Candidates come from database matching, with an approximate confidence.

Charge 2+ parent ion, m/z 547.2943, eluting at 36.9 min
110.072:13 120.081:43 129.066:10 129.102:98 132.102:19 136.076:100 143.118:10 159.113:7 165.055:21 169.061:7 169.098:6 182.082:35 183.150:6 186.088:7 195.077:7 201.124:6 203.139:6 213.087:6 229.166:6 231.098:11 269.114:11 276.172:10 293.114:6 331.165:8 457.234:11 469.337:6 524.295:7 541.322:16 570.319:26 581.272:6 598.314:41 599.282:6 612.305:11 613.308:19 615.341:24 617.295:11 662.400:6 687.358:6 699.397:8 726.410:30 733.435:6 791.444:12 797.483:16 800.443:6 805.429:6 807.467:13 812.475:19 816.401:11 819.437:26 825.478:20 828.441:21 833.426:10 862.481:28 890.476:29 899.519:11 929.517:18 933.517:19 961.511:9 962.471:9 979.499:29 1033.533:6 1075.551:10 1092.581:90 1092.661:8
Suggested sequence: RQCPLKVSY
Confidence: near certain
Other contenders: none in contention
Mods: none
Chemical formula: C48H80N14O13S
Precursor error: -0.9 ppm
Intensity explained: 26%
Backbone bonds with an ion: 4 of 8
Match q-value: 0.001
Source protein: DNA repair nuclease/redox regulator APEX1 (APEX1, P27695)
Location: 136-144
Neutral mass: 1092.574 Da
Order not shown by the fragments: R1-L5
Ions assigned: 182.082 (y1) | 269.114 (y2) | 598.314 (b5) | 726.410 (b6) | 825.478 (b7) | 807.467 (b7-H2O) | 570.319 (a5) | 797.483 (a7) | 136.076 (imm Y)

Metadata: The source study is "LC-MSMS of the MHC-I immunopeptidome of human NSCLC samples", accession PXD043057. Source organism: Homo sapiens. A protease was not used on the sample before the peptides were measured. The instrument in this experiment was orbitrap.